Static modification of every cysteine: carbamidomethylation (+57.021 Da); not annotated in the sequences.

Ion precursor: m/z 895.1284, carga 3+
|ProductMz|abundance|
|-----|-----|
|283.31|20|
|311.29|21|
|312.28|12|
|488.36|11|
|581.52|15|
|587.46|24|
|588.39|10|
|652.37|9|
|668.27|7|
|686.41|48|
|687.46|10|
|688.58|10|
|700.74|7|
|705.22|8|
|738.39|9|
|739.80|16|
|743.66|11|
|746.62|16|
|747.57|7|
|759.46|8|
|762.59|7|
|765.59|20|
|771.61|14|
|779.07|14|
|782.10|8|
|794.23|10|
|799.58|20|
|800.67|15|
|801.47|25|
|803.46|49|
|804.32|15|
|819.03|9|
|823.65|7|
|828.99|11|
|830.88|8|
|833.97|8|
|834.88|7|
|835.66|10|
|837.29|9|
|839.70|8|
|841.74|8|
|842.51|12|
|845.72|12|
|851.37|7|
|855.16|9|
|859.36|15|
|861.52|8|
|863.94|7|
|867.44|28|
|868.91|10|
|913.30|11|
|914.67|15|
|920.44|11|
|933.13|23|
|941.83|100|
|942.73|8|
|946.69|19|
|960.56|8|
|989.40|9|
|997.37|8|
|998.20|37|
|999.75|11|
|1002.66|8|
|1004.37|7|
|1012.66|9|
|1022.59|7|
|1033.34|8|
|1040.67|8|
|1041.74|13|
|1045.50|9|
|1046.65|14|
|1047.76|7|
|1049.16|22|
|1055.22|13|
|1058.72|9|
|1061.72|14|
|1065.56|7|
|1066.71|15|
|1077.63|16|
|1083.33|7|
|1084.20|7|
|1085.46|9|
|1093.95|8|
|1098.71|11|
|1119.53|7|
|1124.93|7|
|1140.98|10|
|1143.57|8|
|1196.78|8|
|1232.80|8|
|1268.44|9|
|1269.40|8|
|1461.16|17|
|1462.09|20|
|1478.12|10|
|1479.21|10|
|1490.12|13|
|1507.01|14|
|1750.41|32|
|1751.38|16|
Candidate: TTSLDGLILYN(+0.98)SGDGNDFIVVELVK
Certainty: 0.75
Could also be: TTSLDGLILYNSGDGN(+0.98)DFIVVELVK, 0.20
Measured neutral mass: 2682.363 Da
Peak labels (top candidate):
488.36: y4
587.46: y5
588.39: y5 M+1
686.41: y6
687.46: y6 M+1
746.62: y14²⁺
799.58: y7
801.47: b8
914.67: b9
933.13: y17-H2O²⁺
941.83: y17²⁺
946.69: y8
998.20: y18²⁺
999.75: b19²⁺
1049.16: b20²⁺
1055.22: y19²⁺
1061.72: y9
1077.63: b10
1098.71: b21²⁺
1140.98: y21²⁺
1232.80: y11

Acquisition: Species listed for the study: Mus musculus and Rattus norvegicus. Sample details: material: brain membrane fraction; treatment: affinity purification with anti-NRX1A; method: Orbitrap Elite, CID top10. The peptides result from digestion with trypsin. Fragmentation method: CID. Expect fragment mass errors of up to 0.5 m/z.